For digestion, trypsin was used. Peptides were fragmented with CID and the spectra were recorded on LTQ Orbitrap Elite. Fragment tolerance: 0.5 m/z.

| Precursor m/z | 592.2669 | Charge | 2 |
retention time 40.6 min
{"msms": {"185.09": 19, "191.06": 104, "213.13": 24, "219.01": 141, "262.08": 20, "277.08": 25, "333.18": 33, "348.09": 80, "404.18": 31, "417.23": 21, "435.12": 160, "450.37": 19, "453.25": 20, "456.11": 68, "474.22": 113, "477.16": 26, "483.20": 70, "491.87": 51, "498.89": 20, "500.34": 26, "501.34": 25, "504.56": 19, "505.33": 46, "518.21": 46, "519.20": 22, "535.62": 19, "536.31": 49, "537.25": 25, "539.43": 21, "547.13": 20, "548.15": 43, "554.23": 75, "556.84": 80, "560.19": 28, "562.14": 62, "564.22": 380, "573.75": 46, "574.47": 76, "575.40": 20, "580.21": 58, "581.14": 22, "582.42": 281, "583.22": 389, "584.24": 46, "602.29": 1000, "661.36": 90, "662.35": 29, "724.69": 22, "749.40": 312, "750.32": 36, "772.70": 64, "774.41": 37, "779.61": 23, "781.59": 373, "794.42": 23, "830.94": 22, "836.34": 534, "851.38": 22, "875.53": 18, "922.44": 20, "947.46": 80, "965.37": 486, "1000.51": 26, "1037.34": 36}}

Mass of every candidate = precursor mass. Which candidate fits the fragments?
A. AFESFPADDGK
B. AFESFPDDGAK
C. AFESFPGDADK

Which one? C, AFESFPGDADK. Number of matched b and y ions: 13 for A, 13 for B and 16 for C.

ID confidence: very strong, 99%
Labelled peaks: 191.06 a2, 219.01 b2, 262.08 y2, 333.18 y3, 348.09 b3, 417.23 b4-H2O, 435.12 b4, 474.22 y9-H2O 2+, 483.20 y9 2+, 505.33 y5, 554.23 a5, 556.84 y10 2+, 564.22 b5-H2O, 583.22 p-H2O 2+, 602.29 y6, 661.36 b6-H2O, 662.35 b6-H2O iso1, 749.40 y7, 750.32 y7 iso1, 836.34 y8, 851.38 b8, 922.44 b9, 947.46 y9-H2O, 965.37 y9, 1037.34 b10